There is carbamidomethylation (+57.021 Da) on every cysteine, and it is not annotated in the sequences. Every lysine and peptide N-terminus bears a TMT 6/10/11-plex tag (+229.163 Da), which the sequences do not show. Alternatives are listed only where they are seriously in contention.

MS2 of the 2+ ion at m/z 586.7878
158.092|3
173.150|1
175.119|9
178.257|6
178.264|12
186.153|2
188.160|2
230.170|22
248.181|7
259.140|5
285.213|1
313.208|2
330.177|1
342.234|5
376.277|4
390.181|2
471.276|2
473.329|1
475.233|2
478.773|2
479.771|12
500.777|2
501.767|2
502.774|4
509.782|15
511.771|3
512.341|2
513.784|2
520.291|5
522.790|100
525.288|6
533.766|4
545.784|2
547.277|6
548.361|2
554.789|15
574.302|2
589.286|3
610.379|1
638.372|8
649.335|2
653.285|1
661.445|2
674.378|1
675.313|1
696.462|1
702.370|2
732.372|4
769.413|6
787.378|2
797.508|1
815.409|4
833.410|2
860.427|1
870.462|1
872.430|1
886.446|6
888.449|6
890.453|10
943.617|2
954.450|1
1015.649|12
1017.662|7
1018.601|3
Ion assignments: y(1) at 175.119; y(4) at 520.291; y(5) at 649.335; b(3) at 653.285; y(1)-NH3 at 158.092; y(2)-NH3 at 259.140; y(3)-NH3 at 390.181; y(6)-CH4SO at 732.372; b(3)-CH4SO at 589.286; b(4)-CH4SO at 702.370; b(5)-CH4SO at 833.410; precursor-CH4SO^2 at 554.789; whole tag at 230.170
Top candidate: M[Oxidation]M[Oxidation]EIMTR
Estimated confidence: good, 90%
Modified residues: oxidation on M1 and oxidation on M2
Intensity explained: 20%
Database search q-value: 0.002
Measured neutral mass: 1171.561 Da
Order not shown by the fragments: M1-M2, I4-T6

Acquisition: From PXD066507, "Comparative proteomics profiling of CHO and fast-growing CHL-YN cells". Sample source (organism): Cricetulus griseus. Sample details: tmt channels: CHO-K1-IgG cells, CHL-YN-IgG cells, lung tissue (triplicates); fraction: 12. The sample was digested using trypsin. Data were collected with HCD fragmentation on Orbitrap Fusion Lumos.